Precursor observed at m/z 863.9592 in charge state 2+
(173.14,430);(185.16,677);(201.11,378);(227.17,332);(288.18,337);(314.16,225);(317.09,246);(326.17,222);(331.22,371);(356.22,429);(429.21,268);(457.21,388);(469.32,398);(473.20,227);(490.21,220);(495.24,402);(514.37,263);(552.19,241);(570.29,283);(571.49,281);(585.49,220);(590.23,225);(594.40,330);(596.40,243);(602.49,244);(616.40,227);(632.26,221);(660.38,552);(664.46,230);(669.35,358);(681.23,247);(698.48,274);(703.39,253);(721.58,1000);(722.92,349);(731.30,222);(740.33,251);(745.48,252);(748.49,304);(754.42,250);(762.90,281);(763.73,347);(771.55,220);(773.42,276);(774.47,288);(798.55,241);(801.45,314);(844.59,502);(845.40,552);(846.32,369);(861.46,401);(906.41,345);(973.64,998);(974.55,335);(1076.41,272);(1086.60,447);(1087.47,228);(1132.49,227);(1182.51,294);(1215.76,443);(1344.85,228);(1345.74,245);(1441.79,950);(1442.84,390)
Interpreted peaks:
ion	m/z
b2	185.16
y3-NH3	314.16
y3	331.22
y5-NH3	514.37
y6	660.38
y13++	721.58
b7	754.42
y14-H2O++	762.90
y7	773.42
y15-H2O++	798.55
y8	844.59
y9	973.64
y9 isotope	974.55
y10	1086.60
y10 isotope	1087.47
y11	1215.76
y12	1344.85
y13	1441.79
y13 isotope	1442.84
Peptide call: IATPEELEAIEAEAIK
Posterior probability: 0.99
Other contenders: none in contention
Elemental formula: C76H127N17O28; Monoisotopic mass: 1725.9036 Da; Share of listed intensity explained: 39%; Bond coverage: 10 of 15; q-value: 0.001; Observed mass: 1725.904 Da; Order not fixed by the main ion series: I1-A2, E11-E13, A14-K16

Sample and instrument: Protease: trypsin. MS2 spectra: HCD, acquired on Orbitrap Fusion Lumos. Fragment masses are of low resolution, good to about 0.5 m/z.